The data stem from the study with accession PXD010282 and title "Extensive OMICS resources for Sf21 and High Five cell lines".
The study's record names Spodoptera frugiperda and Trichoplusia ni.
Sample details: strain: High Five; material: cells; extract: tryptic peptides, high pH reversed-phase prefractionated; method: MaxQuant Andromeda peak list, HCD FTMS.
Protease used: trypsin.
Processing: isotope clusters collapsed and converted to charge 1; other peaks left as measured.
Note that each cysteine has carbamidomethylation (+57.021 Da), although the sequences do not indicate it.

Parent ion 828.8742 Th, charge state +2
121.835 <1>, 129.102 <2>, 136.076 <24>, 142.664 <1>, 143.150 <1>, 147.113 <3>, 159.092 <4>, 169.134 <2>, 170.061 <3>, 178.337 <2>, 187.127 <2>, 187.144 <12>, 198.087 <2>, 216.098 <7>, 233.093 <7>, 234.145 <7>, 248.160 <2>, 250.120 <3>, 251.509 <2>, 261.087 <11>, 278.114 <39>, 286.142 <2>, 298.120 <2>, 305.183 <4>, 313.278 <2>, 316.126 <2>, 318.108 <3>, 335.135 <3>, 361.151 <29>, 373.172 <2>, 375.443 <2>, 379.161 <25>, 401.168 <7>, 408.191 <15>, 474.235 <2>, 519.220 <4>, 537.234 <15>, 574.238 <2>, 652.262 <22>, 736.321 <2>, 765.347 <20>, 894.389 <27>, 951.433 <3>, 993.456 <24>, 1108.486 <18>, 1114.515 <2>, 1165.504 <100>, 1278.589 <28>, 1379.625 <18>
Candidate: YNTIGDVEIDECTK
ID confidence: almost certain, 99%
Competing matches: none close
Theoretical neutral mass: 1655.7349 Da
Precursor mass error: -0.6 ppm
Share of listed intensity explained: 86%
Observed mass: 1655.734 Da
Residues whose order the peaks leave open: Y1-N2
Identified fragments: 129.102 (y1-H2O), 136.076 (imm Y), 147.113 (y1), 198.087 (internal NT-H2O), 216.098 (internal NT), 248.160 (y2), 250.120 (a2), 261.087 (b2-NH3), 278.114 (b2), 286.142 (internal IGD), 361.151 (b3-H2O), 379.161 (b3), 401.168 (internal GDVE), 408.191 (y3), 474.235 (b4-H2O), 519.220 (y4-H2O), 537.234 (y4), 652.262 (y5), 765.347 (y6), 894.389 (y7), 993.456 (y8), 1108.486 (y9), 1165.504 (y10), 1278.589 (y11), 1379.625 (y12)